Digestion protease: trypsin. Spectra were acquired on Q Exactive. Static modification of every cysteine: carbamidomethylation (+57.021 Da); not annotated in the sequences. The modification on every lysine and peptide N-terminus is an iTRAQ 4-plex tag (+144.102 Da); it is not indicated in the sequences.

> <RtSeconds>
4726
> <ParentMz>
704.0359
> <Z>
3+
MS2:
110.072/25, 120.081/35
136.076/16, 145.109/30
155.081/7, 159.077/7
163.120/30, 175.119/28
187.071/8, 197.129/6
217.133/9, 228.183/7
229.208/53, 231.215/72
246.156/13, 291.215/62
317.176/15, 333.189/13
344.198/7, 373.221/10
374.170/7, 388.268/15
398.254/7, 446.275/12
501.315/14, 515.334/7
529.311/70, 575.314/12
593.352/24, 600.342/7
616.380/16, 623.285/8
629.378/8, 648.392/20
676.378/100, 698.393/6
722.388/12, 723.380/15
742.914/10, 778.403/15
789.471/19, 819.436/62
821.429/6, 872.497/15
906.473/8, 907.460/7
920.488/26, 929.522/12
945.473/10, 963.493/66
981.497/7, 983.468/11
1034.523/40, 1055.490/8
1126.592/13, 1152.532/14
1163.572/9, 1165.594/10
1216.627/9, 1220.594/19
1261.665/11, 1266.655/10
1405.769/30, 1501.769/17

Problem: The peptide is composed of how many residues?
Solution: Number of residues: 19.

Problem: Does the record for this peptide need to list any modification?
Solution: No, nothing to report.

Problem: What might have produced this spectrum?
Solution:
1. TSPVFLTGEAGSPFETVAR (firm, 99%)

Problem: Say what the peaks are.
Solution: immonium F (120.081); tag ion (145.109); internal TG (159.077); y1 (175.119); internal GE (187.071); internal PV (197.129); b1 (246.156); b2 (333.189); internal PVF (344.198); internal PFE (374.170); y4 (446.275); a4 (501.315); b4 (529.311); y5 (575.314); b5 (676.378); y6 (722.388); b6 (789.471); y7 (819.436); b7-H2O (872.497); y8 (906.473); b8-H2O (929.522); y9-H2O (945.473); y9 (963.493); y10 (1034.523); y11 (1163.572); y12 (1220.594)

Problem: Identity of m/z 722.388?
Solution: m/z 722.388 is identified as y6, representing the last 6 residues (FETVAR), charge 1+.

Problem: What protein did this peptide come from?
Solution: Two-component system transcriptional response regulator (glnG, A0A4T9U820), residues 156 to 174; it is shared, with other genes numbering 1.